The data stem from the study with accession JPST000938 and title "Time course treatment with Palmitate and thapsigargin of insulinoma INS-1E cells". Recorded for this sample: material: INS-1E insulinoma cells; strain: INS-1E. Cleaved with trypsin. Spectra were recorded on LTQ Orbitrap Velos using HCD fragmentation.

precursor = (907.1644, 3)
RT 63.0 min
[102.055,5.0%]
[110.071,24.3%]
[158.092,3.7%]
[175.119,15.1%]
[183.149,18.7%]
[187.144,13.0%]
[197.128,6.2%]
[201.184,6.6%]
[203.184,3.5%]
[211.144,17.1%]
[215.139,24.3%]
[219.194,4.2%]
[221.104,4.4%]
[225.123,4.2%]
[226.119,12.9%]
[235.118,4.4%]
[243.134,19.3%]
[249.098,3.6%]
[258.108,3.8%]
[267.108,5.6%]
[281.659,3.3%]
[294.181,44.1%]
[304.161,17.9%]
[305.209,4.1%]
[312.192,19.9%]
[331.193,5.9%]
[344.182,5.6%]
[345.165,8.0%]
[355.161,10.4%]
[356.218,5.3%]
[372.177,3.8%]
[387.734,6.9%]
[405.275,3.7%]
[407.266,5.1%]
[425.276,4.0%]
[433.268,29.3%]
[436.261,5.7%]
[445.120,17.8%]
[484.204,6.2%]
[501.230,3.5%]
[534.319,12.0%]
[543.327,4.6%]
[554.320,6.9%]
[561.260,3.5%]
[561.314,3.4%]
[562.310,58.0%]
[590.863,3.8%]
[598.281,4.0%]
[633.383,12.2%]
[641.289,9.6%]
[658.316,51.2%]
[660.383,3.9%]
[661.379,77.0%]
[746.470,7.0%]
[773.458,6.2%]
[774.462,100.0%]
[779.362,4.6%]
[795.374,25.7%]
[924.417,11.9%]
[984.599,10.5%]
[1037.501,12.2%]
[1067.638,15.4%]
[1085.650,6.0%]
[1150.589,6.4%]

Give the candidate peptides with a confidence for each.
(itraq8)-QEVLPLTLELEILEHPQEER, probability 99%

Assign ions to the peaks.
102.055 imm E, 110.071 imm H, 158.092 y(1)-NH3, 175.119 y(1), 183.149 int. LP-CO, 187.144 int. LT-CO, 197.128 int. LT-H2O, 211.144 int. LP, 215.139 int. LT, 225.123 int. LE-H2O, 226.119 int. PQ, 235.118 int. HP, 243.134 int. LE, 249.098 int. EH-H2O, 258.108 int. QE, 267.108 int. EH, 294.181 int. PLT-H2O, 304.161 y(2), 305.209 intact tag, 312.192 int. PLT, 344.182 int. TLE, 355.161 int. PQE, 356.218 int. LEL, 372.177 int. ELE, 405.275 a(1), 425.276 int. LPLT, 433.268 b(1), 484.204 int. PQEE, 534.319 a(2), 554.320 int. PLTLE, 561.260 y(4), 562.310 b(2), 633.383 a(3), 641.289 y(5)-NH3, 658.316 y(5), 661.379 b(3), 746.470 a(4), 774.462 b(4), 795.374 y(6), 924.417 y(7), 984.599 b(6), 1037.501 y(8), 1067.638 b(7)-H2O, 1085.650 b(7), 1150.589 y(9)

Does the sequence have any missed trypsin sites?
No, none.